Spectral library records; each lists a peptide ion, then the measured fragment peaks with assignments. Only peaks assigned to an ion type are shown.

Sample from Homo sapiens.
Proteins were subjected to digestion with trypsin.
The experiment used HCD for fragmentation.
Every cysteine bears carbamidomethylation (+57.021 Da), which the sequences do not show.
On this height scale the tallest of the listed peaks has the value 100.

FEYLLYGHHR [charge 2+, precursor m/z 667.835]
102.055 5 Imm-E
110.071 17 Imm-H
120.081 69 Imm-F
136.076 54 Imm-Y
175.119 35 y1
221.092 4 YG internal
227.175 4 LL internal
249.123 58 a2
249.160 18 YL-28 internal
275.126 4 HH internal
277.118 100 b2
277.154 15 YL internal
293.114 6 EY internal
312.178 21 y2
390.239 4 YLL internal
391.705 6 y6^2
406.197 7 EYL internal
440.181 55 b3
448.253 7 y7^2
449.240 10 y3
506.259 57 y4
525.270 6 a4
529.780 15 y8^2
553.263 9 b4
594.302 4 y9^2
658.828 5 precursor-18^2
765.382 5 y6-17
782.405 69 y6
895.489 31 y7
1058.552 31 y8
Chance of being right: 99%

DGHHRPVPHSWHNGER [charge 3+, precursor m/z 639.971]
110.072 26 Imm-H
175.119 20 y1
195.088 7 GH internal
207.124 9 PH-28 internal
235.119 15 PH internal
292.104 15 b3-18
302.141 6 b5^2
306.647 15 y5^2
310.115 23 b3
361.183 6 y3
400.201 24 b7^2
419.177 5 a4
443.202 24 y7^2
447.172 10 b4
448.730 12 b8^2
475.227 24 y4
511.733 6 y8^2
517.259 26 b9^2
551.256 8 y9-18^2
551.765 23 b10-18^2
560.259 37 y9^2
582.622 31 y14^3
601.629 93 y15^3
603.278 17 b5
612.285 51 y5
633.968 100 precursor-18^3
644.807 7 b11-18^2
653.814 5 b11^2
658.320 7 y11^2
722.344 9 b12^2
736.369 23 y12^2
771.400 17 a7
795.898 6 y13-18^2
796.384 10 y13-17^2
798.366 40 y6
799.391 57 b7
804.899 57 y13^2
867.389 7 y7-18
872.398 14 b15^2
885.396 64 y7
1022.461 18 y8
1033.508 17 b9
1119.510 13 y9
1315.632 6 y11
Chance of being right: 99%